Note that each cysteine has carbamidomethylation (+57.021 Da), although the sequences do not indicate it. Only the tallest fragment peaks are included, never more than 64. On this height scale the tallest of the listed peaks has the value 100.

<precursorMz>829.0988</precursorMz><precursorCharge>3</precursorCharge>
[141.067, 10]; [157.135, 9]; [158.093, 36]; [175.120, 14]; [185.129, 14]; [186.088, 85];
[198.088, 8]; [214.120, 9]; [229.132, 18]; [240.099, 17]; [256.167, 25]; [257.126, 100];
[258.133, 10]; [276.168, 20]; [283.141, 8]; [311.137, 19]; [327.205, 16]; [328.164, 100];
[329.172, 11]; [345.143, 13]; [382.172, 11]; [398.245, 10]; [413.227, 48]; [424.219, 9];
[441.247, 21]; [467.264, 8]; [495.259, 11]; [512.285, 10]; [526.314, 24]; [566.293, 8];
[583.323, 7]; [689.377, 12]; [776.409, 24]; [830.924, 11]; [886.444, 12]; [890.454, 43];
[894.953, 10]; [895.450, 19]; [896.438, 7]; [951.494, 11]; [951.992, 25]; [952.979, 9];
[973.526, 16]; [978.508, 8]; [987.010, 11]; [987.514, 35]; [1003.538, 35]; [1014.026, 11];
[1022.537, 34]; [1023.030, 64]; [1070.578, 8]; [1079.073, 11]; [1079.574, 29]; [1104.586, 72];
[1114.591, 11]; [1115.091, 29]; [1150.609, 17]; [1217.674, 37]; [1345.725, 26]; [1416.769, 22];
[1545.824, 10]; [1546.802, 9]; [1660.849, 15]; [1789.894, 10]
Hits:
#1 NAAAIAALQ[Deamidated]DEAQLTLNSYIHTR | firm, 99%
Chemical formula: C107H173N31O37; Theoretical neutral mass: 2484.2609 Da; Share of listed intensity explained: 84%; Protein: Nuclear receptor subfamily 2 group E member 1 (NR2E1, Q9Y466); Location: 310-332; Taxon: Homo sapiens; Order not shown by the fragments: N1-A2
Assigned peaks: 175.120 -> y1 | 276.168 -> y2 | 413.227 -> y3 | 526.314 -> y4 | 689.377 -> y5 | 776.409 -> y6 | 890.454 -> y7 | 1003.538 -> y8 | 1104.586 -> y9 | 1217.674 -> y10 | 1345.725 -> y11 | 1416.769 -> y12 | 1545.824 -> y13 | 1660.849 -> y14 | 830.924 -> y14²⁺ | 1789.894 -> y15 | 895.450 -> y15²⁺ | 951.992 -> y16²⁺ | 987.514 -> y17²⁺ | 1023.030 -> y18²⁺ | 1079.574 -> y19²⁺ | 1115.091 -> y20²⁺ | 1150.609 -> y21²⁺ | 186.088 -> b2 | 257.126 -> b3 | 328.164 -> b4 | 441.247 -> b5 | 512.285 -> b6 | 583.323 -> b7 | 886.444 -> y15-H2O²⁺ | 978.508 -> y17-H2O²⁺ | 1014.026 -> y18-H2O²⁺ | 1070.578 -> y19-H2O²⁺ | 240.099 -> b3-NH3 | 311.137 -> b4-NH3 | 424.219 -> b5-NH3 | 495.259 -> b6-NH3 | 566.293 -> b7-NH3 | 158.093 -> a2 | 229.132 -> a3 | 157.135 -> int. AI-CO | 185.129 -> int. AI | 214.120 -> int. AAA | 256.167 -> int. AAI | 327.205 -> int. AAAI

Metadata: The sample was obtained from Homo sapiens. Enzyme: trypsin. These are HCD spectra.